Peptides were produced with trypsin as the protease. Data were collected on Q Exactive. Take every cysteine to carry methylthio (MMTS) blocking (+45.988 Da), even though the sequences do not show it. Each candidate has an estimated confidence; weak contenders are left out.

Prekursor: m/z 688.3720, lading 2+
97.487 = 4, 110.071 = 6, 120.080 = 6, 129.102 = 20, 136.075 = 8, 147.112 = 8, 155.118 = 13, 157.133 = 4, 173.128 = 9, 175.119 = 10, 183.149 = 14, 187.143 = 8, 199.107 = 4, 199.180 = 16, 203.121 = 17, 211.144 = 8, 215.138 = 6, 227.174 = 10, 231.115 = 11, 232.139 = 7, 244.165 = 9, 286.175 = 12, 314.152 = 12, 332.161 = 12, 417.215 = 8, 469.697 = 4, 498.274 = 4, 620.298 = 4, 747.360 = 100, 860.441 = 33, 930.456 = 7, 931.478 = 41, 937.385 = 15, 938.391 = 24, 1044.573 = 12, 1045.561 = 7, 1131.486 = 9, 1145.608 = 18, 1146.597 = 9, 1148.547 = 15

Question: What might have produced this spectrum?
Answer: VMTLALPTSESAR, very likely, 90%

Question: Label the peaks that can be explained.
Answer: [(175.12, "y1+"), (183.15, "LP-CO internal"), (187.14, "TL-CO internal"), (199.11, "PT internal"), (203.12, "a2+"), (211.14, "LP internal"), (215.14, "TL internal"), (231.12, "b2+"), (286.18, "TLA internal"), (314.15, "b3-H2O+"), (332.16, "b3+"), (417.22, "MTLA internal"), (498.27, "b5-H2O+"), (747.36, "y7+"), (860.44, "y8+"), (931.48, "y9+"), (1044.57, "y10+"), (1145.61, "y11+")]